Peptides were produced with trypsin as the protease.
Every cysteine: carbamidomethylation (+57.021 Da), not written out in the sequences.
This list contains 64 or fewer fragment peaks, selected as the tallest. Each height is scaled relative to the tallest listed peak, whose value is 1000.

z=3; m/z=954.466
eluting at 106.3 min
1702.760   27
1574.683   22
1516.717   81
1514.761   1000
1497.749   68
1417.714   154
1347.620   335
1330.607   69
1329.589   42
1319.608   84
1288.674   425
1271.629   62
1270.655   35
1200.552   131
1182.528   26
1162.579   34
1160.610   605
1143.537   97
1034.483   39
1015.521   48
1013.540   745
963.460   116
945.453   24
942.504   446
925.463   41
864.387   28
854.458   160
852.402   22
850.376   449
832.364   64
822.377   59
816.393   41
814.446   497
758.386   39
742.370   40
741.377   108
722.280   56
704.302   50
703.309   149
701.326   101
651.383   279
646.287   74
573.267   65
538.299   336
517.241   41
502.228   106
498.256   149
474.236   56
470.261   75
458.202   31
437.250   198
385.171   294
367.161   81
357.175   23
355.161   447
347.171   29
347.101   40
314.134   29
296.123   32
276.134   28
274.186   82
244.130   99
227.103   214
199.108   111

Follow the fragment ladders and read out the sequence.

The precursor, m/z 954.466 with charge state 3+, has neutral mass 2860.376 Da.

We read the y series from the C-terminus, starting from water plus a proton (19.018):
y2 274.186: +255.168 = a gap consistent with R + V
y3 437.250: +163.064 = Y
y4 538.299: +101.049 = T
y5 651.383: +113.084 = L/I
y6 814.446: +163.063 = Y
y7 942.504: +128.058 = Q
y8 1013.540: +71.036 = A
y9 1160.610: +147.070 = F
y10 1288.674: +128.064 = Q
y11 1417.714: +129.040 = E
y12 1514.761: +97.047 = P
Last y ion to MH+: 1346.62 = a gap of unknown composition

b ladder, starting at 1.007 for a proton, read from the N-terminus:
b 314.134: +313.127 = a gap of unknown composition
b 385.171: +71.037 = A
b 498.256: +113.085 = L/I
b 741.377: +243.121 = a gap consistent with D + K, or R + S
b 854.458: +113.081 = L/I
b 1143.537: +289.079 = a gap consistent with C(+57.02) + E
b 1200.552: +57.015 = G
b 1347.620: +147.068 = F

What the steps support is <313.127>AL<243.121>L<289.079>GFPEQFAQYLTY<255.168>; they leave the rest open. Each L may be isoleucine.

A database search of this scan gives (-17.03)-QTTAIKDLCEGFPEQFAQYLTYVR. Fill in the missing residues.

313.127: (-17.03)-QTT, 313.127 by calculation
243.121: KD, 243.122 by calculation
289.079: C(+57.02)E, 289.073 by calculation
255.168: VR, 255.170 by calculation
Whole peptide: calculated 2860.374 Da, measured 2860.376.

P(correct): 99%
Marked peaks: y2 = 274.19, y3 = 437.25, y4 = 538.30, y5 = 651.38, y6 = 814.45, y7 = 942.50, y8 = 1013.54, y9 = 1160.61, y10 = 1288.67, y11 = 1417.71, y12 = 1514.76, b3 = 314.13, b4 = 385.17, b5 = 498.26, b7 = 741.38, b8 = 854.46, b10 = 1143.54, b11 = 1200.55, b12 = 1347.62, y10-H2O = 1270.66, y10-NH3 = 1271.63, y12-NH3 = 1497.75, b3-H2O = 296.12, b4-H2O = 367.16, b12-NH3 = 1330.61, a4 = 357.18, a5 = 470.26, internal-PE-CO = 199.11, internal-PE = 227.10, internal-KD = 244.13, internal-QF = 276.13, internal-CEG = 347.10, internal-QFA = 347.17, internal-PEQ = 355.16, internal-FPEQ = 502.23, internal-KDLC = 517.24, internal-PEQFA = 573.27, internal-PEQFAQ = 701.33